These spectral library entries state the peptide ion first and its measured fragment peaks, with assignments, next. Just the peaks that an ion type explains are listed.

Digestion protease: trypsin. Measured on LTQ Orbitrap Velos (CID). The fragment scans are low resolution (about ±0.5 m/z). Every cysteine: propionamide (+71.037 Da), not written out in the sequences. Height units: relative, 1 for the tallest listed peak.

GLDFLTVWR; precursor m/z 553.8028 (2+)
171.00; 0.05 <b2+>
175.06; 0.04 <y1+>
286.11; 0.16 <b3+>
361.16; 0.52 <y2+>
362.20; 0.03 <y2+ 13C>
405.25; 0.17 <a4+>
433.17; 0.26 <b4+>
460.18; 0.47 <y3+>
461.21; 0.04 <y3+ 13C>
468.68; 0.09 <y7++>
518.30; 0.23 <a5+>
528.27; 0.13 <b5-H2O+>
544.88; 0.85 <p-H2O++>
546.27; 0.21 <b5+>
561.35; 1.00 <y4+>
562.36; 0.08 <y4+ 13C>
629.31; 0.08 <b6-H2O+>
647.35; 0.30 <b6+>
648.42; 0.03 <b6+ 13C>
674.42; 0.51 <y5+>
675.41; 0.06 <y5+ 13C>
728.41; 0.29 <b7-H2O+>
729.48; 0.03 <b7-H2O+ 13C>
746.37; 0.24 <b7+>
747.43; 0.03 <b7+ 13C>
821.49; 0.31 <y6+>
822.49; 0.05 <y6+ 13C>
914.56; 0.03 <b8-H2O+>
932.51; 0.12 <b8+>
936.51; 0.45 <y7+>
937.54; 0.08 <y7+ 13C>
P(correct): 99%